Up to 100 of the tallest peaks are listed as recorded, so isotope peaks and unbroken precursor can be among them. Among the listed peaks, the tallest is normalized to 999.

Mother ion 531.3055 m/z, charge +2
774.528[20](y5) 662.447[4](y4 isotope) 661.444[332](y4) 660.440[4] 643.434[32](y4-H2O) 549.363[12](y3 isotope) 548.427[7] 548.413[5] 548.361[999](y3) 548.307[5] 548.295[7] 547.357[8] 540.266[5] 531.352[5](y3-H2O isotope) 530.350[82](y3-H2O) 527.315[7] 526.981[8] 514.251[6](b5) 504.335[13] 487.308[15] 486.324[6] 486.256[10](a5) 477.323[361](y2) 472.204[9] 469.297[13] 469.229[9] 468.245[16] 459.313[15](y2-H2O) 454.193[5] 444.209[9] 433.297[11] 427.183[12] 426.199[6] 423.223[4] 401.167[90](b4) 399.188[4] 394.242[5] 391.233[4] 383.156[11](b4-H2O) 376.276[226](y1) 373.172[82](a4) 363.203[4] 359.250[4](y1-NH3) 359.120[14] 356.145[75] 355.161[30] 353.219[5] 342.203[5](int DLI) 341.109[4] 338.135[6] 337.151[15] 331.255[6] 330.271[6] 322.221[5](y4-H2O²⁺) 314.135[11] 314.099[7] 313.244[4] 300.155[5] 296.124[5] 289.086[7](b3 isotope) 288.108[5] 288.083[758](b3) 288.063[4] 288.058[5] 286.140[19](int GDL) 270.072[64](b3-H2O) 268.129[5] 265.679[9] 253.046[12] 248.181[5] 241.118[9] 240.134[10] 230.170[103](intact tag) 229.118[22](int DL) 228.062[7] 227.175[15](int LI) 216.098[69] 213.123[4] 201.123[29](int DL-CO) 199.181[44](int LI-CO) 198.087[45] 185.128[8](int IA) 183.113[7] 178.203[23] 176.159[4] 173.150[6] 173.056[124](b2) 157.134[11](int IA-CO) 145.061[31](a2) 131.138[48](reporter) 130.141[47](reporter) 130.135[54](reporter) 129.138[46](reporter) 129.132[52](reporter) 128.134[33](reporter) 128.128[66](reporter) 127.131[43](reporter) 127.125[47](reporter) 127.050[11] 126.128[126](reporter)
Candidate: DGDLIATK[TMT6plex]
Estimated confidence: 0.99
Calculated mass: 1060.5967 Da
Precursor error: -0.3 ppm
Matched intensity: 87%
Cleavages seen: 6 of 7
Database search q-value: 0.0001
Taxon: Mus musculus
Measured neutral mass: 1060.596 Da
Order taken from the database: D1-G2

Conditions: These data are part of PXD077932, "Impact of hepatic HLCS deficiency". Taxonomy: Mus musculus. The digest was prepared with trypsin. MS/MS on Orbitrap Fusion Lumos, fragmentation by HCD.